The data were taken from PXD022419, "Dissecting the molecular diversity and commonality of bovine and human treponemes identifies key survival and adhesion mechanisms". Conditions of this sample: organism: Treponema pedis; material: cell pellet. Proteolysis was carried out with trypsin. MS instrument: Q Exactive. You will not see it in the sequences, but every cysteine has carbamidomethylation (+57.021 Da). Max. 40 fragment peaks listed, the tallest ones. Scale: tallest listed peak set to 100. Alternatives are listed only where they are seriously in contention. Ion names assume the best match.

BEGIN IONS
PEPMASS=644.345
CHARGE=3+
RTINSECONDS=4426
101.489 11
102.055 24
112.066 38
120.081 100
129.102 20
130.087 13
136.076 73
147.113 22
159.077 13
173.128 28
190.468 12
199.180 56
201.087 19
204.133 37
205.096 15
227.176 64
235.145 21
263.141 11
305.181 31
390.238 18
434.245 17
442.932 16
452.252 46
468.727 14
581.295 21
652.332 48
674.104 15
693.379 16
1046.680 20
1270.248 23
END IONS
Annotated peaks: 147.113 is y(1); 204.133 is y(2); 305.181 is y(3); 452.252 is y(4); 581.295 is y(5); 652.332 is y(6); 227.176 is b(2); 390.238 is b(3); 129.102 is y(1)-H2O; 130.087 is y(1)-NH3; 434.245 is y(4)-H2O; 199.180 is a(2); 159.077 is int SA; 201.087 is int AE; 205.096 is int FG; 235.145 is int YV-CO; 263.141 is int YV; 102.055 is Imm-E; 120.081 is Imm-F; 136.076 is Imm-Y
What it could be: {"LLYVFGVSAESLAEFTGK": "90%"}
Mods: none
Formula: C91H139N19O27
Source protein: YeeE/YedE family integral membrane protein (TPE_2674, S6A583)
Residues the ladder does not order: V4-L12